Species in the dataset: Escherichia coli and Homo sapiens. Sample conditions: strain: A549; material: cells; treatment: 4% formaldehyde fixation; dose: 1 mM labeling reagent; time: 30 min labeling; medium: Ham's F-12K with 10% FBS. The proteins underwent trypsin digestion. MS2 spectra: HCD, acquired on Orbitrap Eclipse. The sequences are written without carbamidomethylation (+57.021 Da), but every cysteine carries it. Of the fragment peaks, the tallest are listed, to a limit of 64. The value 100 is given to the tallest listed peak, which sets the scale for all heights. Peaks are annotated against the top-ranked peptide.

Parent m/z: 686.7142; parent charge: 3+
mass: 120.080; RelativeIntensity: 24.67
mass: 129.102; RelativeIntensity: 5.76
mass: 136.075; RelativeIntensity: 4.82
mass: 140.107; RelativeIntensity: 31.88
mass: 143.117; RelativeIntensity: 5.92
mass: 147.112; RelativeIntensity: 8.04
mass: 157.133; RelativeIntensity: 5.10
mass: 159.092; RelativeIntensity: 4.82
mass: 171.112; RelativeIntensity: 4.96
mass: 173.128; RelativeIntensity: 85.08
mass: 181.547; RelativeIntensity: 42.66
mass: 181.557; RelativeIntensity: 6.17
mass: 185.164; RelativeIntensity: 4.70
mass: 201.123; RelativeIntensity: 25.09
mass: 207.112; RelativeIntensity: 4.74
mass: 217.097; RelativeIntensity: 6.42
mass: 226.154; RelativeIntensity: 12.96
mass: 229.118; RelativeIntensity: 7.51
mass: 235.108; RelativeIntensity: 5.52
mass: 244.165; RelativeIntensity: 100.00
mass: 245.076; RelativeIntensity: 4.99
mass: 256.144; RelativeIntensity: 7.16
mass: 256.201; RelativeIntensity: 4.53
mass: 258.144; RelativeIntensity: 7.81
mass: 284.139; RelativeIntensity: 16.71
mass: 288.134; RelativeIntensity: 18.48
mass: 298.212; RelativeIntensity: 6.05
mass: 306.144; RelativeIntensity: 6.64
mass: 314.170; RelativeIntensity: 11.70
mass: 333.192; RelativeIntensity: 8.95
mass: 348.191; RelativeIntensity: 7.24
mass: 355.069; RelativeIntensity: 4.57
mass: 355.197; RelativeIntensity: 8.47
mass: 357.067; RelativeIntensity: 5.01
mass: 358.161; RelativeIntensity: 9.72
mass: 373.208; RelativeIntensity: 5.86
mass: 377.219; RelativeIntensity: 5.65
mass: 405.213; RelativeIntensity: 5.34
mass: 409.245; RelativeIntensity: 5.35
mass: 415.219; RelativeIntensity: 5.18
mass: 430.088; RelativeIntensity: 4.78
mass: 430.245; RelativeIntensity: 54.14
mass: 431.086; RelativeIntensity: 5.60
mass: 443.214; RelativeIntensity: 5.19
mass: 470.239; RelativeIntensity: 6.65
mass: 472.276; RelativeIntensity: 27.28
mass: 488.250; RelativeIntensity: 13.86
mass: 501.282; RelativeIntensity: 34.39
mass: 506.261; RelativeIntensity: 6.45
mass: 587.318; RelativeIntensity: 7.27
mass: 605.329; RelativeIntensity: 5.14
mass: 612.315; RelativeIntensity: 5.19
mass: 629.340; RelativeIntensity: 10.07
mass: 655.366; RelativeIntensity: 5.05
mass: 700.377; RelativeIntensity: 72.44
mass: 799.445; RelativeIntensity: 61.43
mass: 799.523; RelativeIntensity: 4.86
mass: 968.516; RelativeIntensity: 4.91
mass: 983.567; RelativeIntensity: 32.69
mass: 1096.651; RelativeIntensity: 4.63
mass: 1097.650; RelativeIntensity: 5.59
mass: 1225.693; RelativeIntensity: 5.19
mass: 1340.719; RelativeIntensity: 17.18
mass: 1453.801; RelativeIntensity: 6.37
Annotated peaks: 147.112 [y1], 333.192 [y2], 430.245 [y3], 501.282 [y4], 629.340 [y5], 700.377 [y6], 799.445 [y7], 983.567 [y8], 1096.651 [y9], 1225.693 [y10], 1340.719 [y11], 1453.801 [y12], 201.123 [b2], 348.191 [b3], 506.261 [b5], 605.329 [b6], 129.102 [y1-H2O], 207.112 [y3-NH3 2+], 612.315 [y5-NH3], 488.250 [b5-H2O], 587.318 [b6-H2O], 173.128 [a2], 143.117 [int. AV-CO], 171.112 [int. AV], 217.097 [int. FS-H2O], 229.118 [int. LD], 235.108 [int. FS], 245.076 [int. DE], 256.144 [int. PW-CO], 258.144 [int. SAV], 284.139 [int. PW], 288.134 [int. FSA-H2O], 298.212 [int. LK[+56.0262]], 306.144 [int. FSA], 358.161 [int. LDE], 405.213 [int. FSAV], 120.080 [immonium F], 159.092 [immonium W], 1097.650 [y9 isotope]
First choice: SIFSAVLDELK[+56.0262]VAQAPWK
Probability correct: 0.90
Formula: C97H152N22O27 | Calculated mass: 2057.1197 Da | Precursor mass error: +0.5 ppm | Intensity explained: 66% | Protein match: Carbamoyl-phosphate synthase [ammonia], mitochondrial (CPS1, P31327) | Position in protein: 1090-1107 | Protein's organism: Homo sapiens | Neutral mass: 2057.121 Da | Stretches of unproven order: S1-I2, S4-A5